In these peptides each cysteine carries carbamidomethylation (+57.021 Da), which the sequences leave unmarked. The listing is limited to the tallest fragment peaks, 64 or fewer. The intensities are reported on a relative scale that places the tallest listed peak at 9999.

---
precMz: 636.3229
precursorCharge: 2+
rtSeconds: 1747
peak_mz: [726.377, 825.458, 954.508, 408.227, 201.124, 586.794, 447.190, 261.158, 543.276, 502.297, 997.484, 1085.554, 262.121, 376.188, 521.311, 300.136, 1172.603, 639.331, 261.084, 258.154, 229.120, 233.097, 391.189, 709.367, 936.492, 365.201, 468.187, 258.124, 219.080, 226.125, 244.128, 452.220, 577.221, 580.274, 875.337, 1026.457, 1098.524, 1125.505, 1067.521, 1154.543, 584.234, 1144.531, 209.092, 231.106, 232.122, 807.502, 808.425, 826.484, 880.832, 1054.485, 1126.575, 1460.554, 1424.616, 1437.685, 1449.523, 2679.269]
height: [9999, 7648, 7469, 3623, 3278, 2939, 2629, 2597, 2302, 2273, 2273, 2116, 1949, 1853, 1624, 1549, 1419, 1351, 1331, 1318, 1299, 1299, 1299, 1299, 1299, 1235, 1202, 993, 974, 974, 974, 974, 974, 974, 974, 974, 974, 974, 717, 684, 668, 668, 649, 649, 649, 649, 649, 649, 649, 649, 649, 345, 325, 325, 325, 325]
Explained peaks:
201.12	int(EV-CO)
219.08	int(SM)
229.12	int(EV)
300.14	b_3-H2O
447.19	b_4
502.30	y_4
543.28	y_9^2
586.79	y_10^2
709.37	y_6-NH3
726.38	y_6
808.43	y_7-NH3
825.46	y_7
936.49	y_8-H2O
954.51	y_8
997.48	b_9
1067.52	y_9-H2O
1085.55	y_9
1154.54	y_10-H2O
Candidate: VSMEVSHNIQK
Conf.: 50%
Not ruled out: VSMEVSHNLQK - 50%
Mass alone cannot separate the I and L versions.
Measured neutral mass: 1270.631 Da

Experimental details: Material from Oncorhynchus mykiss was analysed. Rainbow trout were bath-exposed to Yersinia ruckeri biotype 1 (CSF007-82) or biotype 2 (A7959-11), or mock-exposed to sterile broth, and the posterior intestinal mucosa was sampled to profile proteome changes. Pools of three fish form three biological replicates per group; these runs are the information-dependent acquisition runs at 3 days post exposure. Protease for the digest: trypsin. MS/MS acquired on TripleTOF 5600.